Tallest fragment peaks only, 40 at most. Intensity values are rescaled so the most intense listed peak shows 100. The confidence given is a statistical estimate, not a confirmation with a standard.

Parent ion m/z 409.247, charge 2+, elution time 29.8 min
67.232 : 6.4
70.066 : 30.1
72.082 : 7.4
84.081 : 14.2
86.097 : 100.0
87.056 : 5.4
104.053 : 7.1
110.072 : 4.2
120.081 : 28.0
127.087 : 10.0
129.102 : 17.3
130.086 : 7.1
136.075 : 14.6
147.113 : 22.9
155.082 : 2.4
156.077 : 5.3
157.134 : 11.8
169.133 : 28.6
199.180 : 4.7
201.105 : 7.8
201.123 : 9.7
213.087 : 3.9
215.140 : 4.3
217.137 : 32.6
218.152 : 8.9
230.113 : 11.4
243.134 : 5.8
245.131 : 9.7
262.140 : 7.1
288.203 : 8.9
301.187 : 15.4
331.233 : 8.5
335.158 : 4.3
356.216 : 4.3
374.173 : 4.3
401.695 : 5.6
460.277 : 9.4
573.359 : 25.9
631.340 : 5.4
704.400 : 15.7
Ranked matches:
1. IMIELAK (confidence 99%)
Chemical formula: C37H68N8O10S
Theoretical neutral mass: 816.4779 Da
Species: Nezara viridula
Annotation:
86.097,immonium L/I
217.137,a2
573.359,y5
147.113,y1
129.102,y1-H2O
704.400,y6
84.081,immonium K-NH3
245.131,b2
201.123,y2-NH3
460.277,y4
218.152,y2
331.233,y3
130.086,y1-NH3
104.053,immonium M
243.134,int IE
374.173,int MIE
215.140,int IE-CO
356.216,int IEL

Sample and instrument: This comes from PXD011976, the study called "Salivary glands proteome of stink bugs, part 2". organism=Nezara viridula. Recorded for this sample: material: salivary glands; sex and stage: mature female; extract: soluble protein extract, trypsin digest. Digested with trypsin. Instrument: Q Exactive Plus.